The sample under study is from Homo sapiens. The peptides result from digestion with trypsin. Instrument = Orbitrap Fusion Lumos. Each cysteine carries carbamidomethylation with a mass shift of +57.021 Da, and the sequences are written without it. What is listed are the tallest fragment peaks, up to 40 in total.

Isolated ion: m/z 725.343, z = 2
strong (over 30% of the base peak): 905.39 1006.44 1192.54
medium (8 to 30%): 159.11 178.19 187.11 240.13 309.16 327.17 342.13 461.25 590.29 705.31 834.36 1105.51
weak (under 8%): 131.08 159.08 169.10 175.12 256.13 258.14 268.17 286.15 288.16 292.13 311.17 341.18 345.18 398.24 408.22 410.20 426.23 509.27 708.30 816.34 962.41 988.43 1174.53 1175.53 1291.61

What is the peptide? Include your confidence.
ASVSVTAEDEGTQR
Chance of being right: 99%

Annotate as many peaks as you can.
  131.08 a2
  159.08 b2
  159.11 internal-SV-CO
  169.10 internal-SV-H2O
  175.12 y1
  187.11 internal-SV
  240.13 b3-H2O
  258.14 b3
  286.15 y2-NH3
  288.16 internal-SVT
  327.17 b4-H2O
  345.18 b4
  426.23 b5-H2O
  461.25 y4
  590.29 y5
  705.31 y6
  816.34 y7-H2O
  834.36 y7
  905.39 y8
  988.43 y9-H2O
  1006.44 y9
  1105.51 y10
  1174.53 y11-H2O
  1175.53 y11-H2O+i
  1192.54 y11
  1291.61 y12

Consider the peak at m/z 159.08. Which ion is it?
The ion b2 gives the peak at m/z 159.08; it corresponds to the first 2 residues (AS), charge 1+.

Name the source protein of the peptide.
Intercellular adhesion molecule 1 (ICAM1, P05362), residues 274 to 287.